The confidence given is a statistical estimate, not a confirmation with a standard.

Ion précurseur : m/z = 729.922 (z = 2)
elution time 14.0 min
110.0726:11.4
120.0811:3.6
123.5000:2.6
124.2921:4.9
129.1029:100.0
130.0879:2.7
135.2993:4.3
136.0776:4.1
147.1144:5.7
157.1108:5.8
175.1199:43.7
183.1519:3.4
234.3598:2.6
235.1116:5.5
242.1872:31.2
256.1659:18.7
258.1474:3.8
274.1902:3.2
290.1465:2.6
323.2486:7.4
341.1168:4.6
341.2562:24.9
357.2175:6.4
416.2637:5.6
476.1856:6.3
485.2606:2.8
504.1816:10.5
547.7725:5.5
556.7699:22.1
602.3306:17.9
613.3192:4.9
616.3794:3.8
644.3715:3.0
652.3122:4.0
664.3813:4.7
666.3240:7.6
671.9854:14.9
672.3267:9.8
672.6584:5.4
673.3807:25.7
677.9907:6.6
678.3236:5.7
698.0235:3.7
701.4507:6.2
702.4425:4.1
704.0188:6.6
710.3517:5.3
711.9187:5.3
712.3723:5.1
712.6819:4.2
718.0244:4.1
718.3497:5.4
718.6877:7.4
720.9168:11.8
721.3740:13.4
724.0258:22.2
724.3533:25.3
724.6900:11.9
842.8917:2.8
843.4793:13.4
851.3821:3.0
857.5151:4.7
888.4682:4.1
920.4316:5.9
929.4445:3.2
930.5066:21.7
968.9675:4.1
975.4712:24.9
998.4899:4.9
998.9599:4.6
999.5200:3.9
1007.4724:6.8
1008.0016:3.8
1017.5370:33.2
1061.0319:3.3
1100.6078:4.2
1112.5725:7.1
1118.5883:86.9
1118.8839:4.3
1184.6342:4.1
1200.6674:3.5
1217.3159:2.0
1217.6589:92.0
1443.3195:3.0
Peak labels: 157.1108 y1-18, 175.1199 y1, 242.1872 b2, 323.2486 b3-18, 341.2562 b3, 416.2637 y3, 602.3306 y5, 664.3813 y12-18^2+, 673.3807 y12^2+, 712.3723 y6-18, 720.9168 prec-18^2+, 843.4793 y7, 857.5151 b8, 930.5066 y8, 999.5200 y9-18, 1017.5370 y9, 1118.5883 y10, 1217.6589 y11
Sequence: IKVTSSIQGEQIR, probability 99%
Modified residues: none
Formula: C62H111N19O21
Calculated mass: 1457.8202 Da
Matched intensity: 45%
Source protein: Nucleotide-binding protein DEACI_0378 (DEACI_0378, A0A8S0VY17)
Location: 120-132
Protein's organism: Acididesulfobacillus acetoxydans
Observed mass: 1457.829 Da

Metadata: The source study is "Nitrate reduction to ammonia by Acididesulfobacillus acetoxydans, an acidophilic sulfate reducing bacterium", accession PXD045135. The biological source of the sample is Acididesulfobacillus acetoxydans. Recorded for this sample: strain: DSM 29876; material: cells; medium: anoxic basal medium with glycerol and yeast extract; time: mid-exponential phase; treatment: nitrate as electron acceptor (20 mM nitrate). Proteins were proteolysed with trypsin. The instrument was Orbitrap Exploris 480, and the fragmentation method was HCD.